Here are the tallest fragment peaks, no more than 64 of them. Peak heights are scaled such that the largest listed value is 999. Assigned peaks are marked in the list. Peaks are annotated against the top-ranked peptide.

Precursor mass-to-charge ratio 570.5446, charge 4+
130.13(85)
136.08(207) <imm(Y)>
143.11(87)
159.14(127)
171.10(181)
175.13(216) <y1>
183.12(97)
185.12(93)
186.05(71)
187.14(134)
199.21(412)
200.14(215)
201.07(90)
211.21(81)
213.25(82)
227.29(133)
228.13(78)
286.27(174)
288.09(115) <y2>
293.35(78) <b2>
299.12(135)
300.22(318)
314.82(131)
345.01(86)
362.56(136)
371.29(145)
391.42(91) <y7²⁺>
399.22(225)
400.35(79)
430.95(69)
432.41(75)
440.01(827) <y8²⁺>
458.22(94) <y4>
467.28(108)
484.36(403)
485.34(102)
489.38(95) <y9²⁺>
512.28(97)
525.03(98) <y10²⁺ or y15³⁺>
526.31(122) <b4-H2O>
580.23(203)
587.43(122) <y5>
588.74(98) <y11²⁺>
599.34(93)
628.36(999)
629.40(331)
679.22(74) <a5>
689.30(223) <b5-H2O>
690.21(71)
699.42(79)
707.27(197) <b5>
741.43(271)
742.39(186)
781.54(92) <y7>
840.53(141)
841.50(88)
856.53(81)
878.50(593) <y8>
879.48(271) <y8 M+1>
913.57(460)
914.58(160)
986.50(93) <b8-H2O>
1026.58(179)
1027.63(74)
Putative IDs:
* EYNHYPLSVQAVPGHELGLR (99%)
Calculated monoisotopic mass: 2278.1495 Da
Precursor mass error: -0.1 ppm
Matched intensity: 33%
Bond coverage: 10 of 19
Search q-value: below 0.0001

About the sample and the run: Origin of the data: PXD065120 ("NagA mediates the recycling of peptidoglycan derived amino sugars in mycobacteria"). Species sampled: Mycolicibacterium smegmatis. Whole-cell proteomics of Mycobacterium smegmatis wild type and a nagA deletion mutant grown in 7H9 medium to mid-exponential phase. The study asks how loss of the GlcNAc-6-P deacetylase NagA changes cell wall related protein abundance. Experimental condition: material: whole cells; medium: Middlebrook 7H9; time: mid-exponential phase (OD600 0.8); genotype: nagA deletion mutant. Digestion: trypsin. Run on Orbitrap Fusion. Expect fragment mass errors of up to 0.5 m/z.